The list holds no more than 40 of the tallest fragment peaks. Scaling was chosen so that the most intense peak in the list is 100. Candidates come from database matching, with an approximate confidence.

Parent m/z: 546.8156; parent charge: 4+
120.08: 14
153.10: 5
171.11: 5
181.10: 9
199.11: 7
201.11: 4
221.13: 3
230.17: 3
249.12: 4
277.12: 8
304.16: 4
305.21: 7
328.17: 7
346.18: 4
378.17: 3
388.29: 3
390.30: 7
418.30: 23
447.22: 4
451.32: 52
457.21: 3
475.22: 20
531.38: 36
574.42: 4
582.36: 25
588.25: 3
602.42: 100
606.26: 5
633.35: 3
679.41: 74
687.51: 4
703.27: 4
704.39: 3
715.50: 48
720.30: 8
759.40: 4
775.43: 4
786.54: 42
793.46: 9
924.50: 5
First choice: [TMTpro]-ILALAPTFEMNPMK[TMTpro] (secure)
Mods: a TMTpro tag on the N-terminus and a TMTpro tag on K14
Molecular formula: C88[13C]14H168N18[15N]4O25S2
Theoretical neutral mass: 2183.2343 Da
Backbone bonds with an ion: 10 of 13
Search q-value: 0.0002
Protein: Contactin-1 (Cntn1, Q63198)
Protein's organism: Rattus norvegicus
Peak annotations:
m/z 451.32: y1 +K[TMTpro]
m/z 582.36: y2 +M
m/z 679.41: y3 +P
m/z 793.46: y4 +N
m/z 924.50: y5 +M
m/z 418.30: b1 +[TMTpro]-I
m/z 531.38: b2 +L
m/z 602.42: b3 +A
m/z 715.50: b4 +L
m/z 786.54: b5 +A
m/z 390.30: a1
m/z 574.42: a3
m/z 687.51: a4
m/z 171.11: internal-PT-CO
m/z 181.10: internal-PT-H2O
m/z 199.11: internal-PT
m/z 221.13: internal-TF-CO
m/z 249.12: internal-TF
m/z 277.12: internal-FE
m/z 328.17: internal-PTF-H2O
m/z 346.18: internal-PTF
m/z 378.17: internal-TFE
m/z 475.22: internal-PTFE
m/z 606.26: internal-PTFEM
m/z 720.30: internal-PTFEMN
m/z 120.08: imm F
m/z 305.21: whole tag

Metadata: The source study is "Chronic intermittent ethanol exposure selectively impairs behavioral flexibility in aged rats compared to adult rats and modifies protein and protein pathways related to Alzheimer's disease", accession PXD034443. Source organism: Rattus norvegicus. Experimental condition: material: hippocampus; time: aged (70 weeks old at start); tmt mix: ethanol gavage and water gavage rats; fraction: 22. Protease for the digest: trypsin. Acquired on Q Exactive HF.